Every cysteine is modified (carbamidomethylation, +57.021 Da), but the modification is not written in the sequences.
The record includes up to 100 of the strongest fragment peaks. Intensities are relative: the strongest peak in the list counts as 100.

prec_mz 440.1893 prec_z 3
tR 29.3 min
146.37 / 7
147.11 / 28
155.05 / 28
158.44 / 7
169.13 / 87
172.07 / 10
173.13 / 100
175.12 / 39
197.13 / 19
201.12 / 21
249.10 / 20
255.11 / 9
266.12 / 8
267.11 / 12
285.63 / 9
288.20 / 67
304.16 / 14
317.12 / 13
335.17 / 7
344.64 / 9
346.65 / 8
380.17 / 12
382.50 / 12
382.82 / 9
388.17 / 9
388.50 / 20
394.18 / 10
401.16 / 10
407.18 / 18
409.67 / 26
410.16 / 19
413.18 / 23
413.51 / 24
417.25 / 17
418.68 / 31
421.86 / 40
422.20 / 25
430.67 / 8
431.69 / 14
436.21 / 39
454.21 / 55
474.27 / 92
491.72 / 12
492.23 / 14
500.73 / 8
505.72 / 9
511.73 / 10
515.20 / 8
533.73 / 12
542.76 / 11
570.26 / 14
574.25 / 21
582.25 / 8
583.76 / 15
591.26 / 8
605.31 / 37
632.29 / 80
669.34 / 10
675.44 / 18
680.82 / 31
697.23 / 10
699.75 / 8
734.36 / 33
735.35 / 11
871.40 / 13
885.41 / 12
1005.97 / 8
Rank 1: GNM(+15.99)EHEMGELR (prob. 99%)
Modified residues: oxidation on M3
Elemental formula: C51H83N17O20S2
Calculated monoisotopic mass: 1317.5442 Da
Precursor error: +1.4 ppm
Explained intensity: 31%
Source protein: Uncharacterized protein (RvY_04649, A0A1D1UZ04)
Species: Ramazzottius varieornatus
Neutral mass: 1317.546 Da
Explained peaks:
175.12: y1+
288.20: y2+
417.25: y3+
474.27: y4+
605.31: y5+
734.36: y6+
871.40: y7+
436.21: y7++
500.73: y8++
574.25: y9++
172.07: b2+
491.72: y8-H2O++
155.05: b2-NH3+
255.11: b3-CH4SO+
697.23: b6-NH3+
492.23: y8-H2O++ isotope

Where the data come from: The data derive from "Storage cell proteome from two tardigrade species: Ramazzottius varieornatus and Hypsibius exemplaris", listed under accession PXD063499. Organisms in this study: Ramazzottius varieornatus and Hypsibius exemplaris. Sample details: material: storage cells; treatment: starved 48 h. Digested with trypsin. These are HCD spectra acquired on Orbitrap Exploris 480.